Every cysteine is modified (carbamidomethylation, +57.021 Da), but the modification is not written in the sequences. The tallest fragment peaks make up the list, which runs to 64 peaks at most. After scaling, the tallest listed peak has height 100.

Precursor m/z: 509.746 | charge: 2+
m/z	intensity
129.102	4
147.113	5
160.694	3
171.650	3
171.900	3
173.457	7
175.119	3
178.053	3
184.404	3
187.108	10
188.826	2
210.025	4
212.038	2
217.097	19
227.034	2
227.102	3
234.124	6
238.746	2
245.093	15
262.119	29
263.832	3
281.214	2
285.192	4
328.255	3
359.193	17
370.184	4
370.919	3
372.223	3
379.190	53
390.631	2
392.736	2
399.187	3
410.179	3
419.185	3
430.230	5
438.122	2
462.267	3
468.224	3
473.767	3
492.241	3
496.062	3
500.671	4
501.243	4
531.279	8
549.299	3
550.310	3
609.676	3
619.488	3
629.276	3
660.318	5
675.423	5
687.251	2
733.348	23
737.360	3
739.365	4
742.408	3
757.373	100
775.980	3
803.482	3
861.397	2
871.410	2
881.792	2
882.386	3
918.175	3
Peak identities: 147.113 y1+; 359.193 y3+; 430.230 y4+; 531.279 y5+; 660.318 y6+; 757.373 y7+; 379.190 y7++; 871.410 y8+; 262.119 b2+; 129.102 y1-H2O+; 739.365 y7-H2O+; 370.184 y7-H2O++; 245.093 b2-NH3+; 234.124 a2+; 227.102 PE internal; 399.187 PETA internal
Best match: FNPETAPDK [0.99]
PTMs: none
Calculated mass: 1017.4767 Da
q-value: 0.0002
Species: Dehalococcoides mccartyi
Order not shown by the fragments: P7-D8

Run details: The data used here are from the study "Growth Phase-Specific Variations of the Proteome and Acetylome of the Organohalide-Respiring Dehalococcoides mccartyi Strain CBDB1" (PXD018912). The sample was obtained from Dehalococcoides mccartyi CBDB1. Conditions of this sample: strain: CBDB1; material: cells; medium: carbonate-buffered synthetic medium with acetate, hydrogen and 1,2,3-trichlorobenzene. The digestion used trypsin.